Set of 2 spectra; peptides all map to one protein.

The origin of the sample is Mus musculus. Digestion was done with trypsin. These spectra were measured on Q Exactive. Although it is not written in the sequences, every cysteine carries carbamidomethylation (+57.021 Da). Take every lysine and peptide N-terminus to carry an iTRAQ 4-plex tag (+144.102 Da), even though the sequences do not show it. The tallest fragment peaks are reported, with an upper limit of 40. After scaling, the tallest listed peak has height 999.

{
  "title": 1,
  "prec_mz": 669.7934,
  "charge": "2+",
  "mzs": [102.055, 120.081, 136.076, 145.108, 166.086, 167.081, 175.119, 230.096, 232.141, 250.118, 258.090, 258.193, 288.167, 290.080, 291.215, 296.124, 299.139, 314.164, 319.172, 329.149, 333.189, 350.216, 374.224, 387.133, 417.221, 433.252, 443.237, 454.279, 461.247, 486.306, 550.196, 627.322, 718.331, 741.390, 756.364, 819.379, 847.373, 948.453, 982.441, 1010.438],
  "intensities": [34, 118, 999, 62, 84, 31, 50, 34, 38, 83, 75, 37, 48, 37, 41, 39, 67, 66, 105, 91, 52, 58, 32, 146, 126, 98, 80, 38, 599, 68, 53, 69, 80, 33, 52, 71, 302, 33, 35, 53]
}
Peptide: STQPCEYYF
How sure: very high, 99%
Interpreted peaks: 102.055 -> immonium E, 120.081 -> immonium F, 136.076 -> immonium Y, 145.108 -> cleaved tag, 166.086 -> y1, 230.096 -> int PC-CO, 232.141 -> b1, 258.090 -> int PC, 290.080 -> int CE, 329.149 -> y2, 333.189 -> b2, 387.133 -> int PCE, 433.252 -> a3, 443.237 -> b3-H2O, 461.247 -> b3, 550.196 -> int PCEY, 718.331 -> b5, 819.379 -> a6, 847.373 -> b6, 982.441 -> a7, 1010.438 -> b7

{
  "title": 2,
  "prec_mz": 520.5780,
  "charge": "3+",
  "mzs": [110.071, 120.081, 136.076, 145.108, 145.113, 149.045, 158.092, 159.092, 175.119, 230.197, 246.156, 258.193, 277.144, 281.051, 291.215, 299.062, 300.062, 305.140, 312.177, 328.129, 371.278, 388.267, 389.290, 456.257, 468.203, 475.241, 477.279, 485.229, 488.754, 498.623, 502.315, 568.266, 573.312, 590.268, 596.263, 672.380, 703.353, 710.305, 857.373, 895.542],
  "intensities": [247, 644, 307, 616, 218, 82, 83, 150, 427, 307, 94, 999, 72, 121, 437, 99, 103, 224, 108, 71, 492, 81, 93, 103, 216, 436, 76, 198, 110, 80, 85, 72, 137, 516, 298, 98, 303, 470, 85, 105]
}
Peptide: CYQNFLDYHR
How sure: very high, 99%
Interpreted peaks: 110.071 -> immonium H, 120.081 -> immonium F, 136.076 -> immonium Y, 145.108 -> cleaved tag, 158.092 -> y1-NH3, 175.119 -> y1, 277.144 -> a1, 305.140 -> b1, 312.177 -> y2, 468.203 -> b2, 475.241 -> y3, 568.266 -> a3, 590.268 -> y4, 596.263 -> b3, 703.353 -> y5, 710.305 -> b4, 857.373 -> b5

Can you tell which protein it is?
Cytochrome c oxidase subunit 6B2 (Cox6b2, Q80ZN9).

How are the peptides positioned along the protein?
CYQNFLDYHR (32-41), STQPCEYYF (52-60).

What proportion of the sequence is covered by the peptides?
The covered part amounts to 19 of 88 residues (22%).